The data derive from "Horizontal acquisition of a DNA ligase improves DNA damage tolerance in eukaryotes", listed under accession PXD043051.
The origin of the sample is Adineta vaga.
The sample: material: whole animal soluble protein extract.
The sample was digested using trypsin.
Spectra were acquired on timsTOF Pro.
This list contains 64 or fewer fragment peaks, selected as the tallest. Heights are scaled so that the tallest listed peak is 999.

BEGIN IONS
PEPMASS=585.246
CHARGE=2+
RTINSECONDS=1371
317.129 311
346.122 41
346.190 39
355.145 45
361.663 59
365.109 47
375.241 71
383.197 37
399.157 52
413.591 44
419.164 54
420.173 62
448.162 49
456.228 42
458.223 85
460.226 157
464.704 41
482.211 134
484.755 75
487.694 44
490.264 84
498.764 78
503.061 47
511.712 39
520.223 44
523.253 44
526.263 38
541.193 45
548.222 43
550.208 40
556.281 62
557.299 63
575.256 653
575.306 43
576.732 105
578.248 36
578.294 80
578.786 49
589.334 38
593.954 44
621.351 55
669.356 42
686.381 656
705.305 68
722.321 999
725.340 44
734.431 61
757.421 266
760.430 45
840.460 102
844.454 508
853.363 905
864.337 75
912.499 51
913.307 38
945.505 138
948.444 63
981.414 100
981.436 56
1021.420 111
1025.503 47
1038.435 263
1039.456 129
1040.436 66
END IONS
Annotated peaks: [(346.19, "y3"), (460.23, "y4"), (575.26, "y5"), (722.32, "y6"), (361.66, "y6^2+"), (853.36, "y7"), (981.41, "y8"), (1038.44, "y9"), (317.13, "b3"), (448.16, "b4"), (705.31, "y6-17"), (482.21, "y8-18^2+"), (1021.42, "y9-17"), (420.17, "a4"), (576.73, "precursor-17^2+")]
Proposed peptides:
#1 MGQMFDNNGR | confident
PTMs: none
Formula: C46H72N16O16S2
Monoisotopic mass: 1168.4754 Da
Bonds covered: 7 of 9
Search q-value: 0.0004
Order not fixed by the main ion series: N8-R10